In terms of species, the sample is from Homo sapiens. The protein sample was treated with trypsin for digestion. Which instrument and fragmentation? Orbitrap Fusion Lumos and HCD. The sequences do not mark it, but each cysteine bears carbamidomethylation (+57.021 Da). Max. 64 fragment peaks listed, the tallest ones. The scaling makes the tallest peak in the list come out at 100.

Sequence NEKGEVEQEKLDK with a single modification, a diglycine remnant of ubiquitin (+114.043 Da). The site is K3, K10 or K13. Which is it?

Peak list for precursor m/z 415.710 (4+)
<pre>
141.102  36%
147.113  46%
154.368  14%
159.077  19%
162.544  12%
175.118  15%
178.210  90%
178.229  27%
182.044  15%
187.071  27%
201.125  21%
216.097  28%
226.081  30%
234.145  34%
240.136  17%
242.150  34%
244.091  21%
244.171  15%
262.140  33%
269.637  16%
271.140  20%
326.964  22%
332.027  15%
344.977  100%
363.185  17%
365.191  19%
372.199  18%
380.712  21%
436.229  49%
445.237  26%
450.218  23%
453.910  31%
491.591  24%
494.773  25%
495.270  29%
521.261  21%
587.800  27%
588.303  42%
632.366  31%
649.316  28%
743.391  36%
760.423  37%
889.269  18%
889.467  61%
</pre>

The evidence from y5+ at 632.366, y6+ at 760.423 and y7+ at 889.467 fits K3 and not K10. The modification must be on K3, not on K13, to fit y1+ at 147.113, y6+ at 760.423 and y7+ at 889.467. Localized to K3: NEK[GG]GEVEQEKLDK.

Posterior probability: 0.99
Peak annotations: y7+ 889.467, y7-H2O++ 436.229, y1+ 147.113, y6+ 760.423, y6-NH3+ 743.391, y2+ 262.140, y5+ 632.366, b2-H2O+ 226.081, y8++ 13C 495.270, a2+ 216.097, y10++ 587.800, y7++ 445.237, y8++ 494.773, b2+ 244.091, y6++ 380.712, y6-NH3++ 372.199